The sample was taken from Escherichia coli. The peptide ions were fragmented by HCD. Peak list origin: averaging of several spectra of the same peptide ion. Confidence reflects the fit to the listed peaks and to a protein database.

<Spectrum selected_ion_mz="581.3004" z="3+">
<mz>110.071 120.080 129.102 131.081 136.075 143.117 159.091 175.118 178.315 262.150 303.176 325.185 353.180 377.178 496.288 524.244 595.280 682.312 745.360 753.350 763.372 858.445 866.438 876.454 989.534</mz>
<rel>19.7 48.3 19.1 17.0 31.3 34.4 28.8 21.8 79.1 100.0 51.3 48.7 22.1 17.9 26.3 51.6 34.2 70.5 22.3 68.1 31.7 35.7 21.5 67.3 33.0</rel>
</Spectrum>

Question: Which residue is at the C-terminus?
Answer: Arginine, R.

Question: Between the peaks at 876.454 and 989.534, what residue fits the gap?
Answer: Measured gap 113.080 versus residue mass 113.084: a match to leucine or isoleucine (L/I).

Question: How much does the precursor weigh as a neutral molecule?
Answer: 1740.879 Da [(m/z − 1.00728) × 3].

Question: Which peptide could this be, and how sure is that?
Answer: Q[Gln->pyro-Glu]AGIATHTLIASAFDSR (prob. 99%)

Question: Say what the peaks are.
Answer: 262.150 (y2); 682.312 (y6); 753.350 (y7); 876.454 (b9); 524.244 (y4); 325.185 (a4); 120.080 (imm(F)); 858.445 (b9-18); 595.280 (y5); 989.534 (b10); 763.372 (b8); 745.360 (b8-18); 353.180 (b4); 175.118 (y1); 866.438 (y8); 110.071 (imm(H)); 377.178 (y3)

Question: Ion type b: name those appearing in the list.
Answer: b4, b8, b9 and b10.

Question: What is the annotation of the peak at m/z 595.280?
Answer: The signal at m/z 595.280 corresponds to y5, namely the last 5 residues (AFDSR), charge 1+.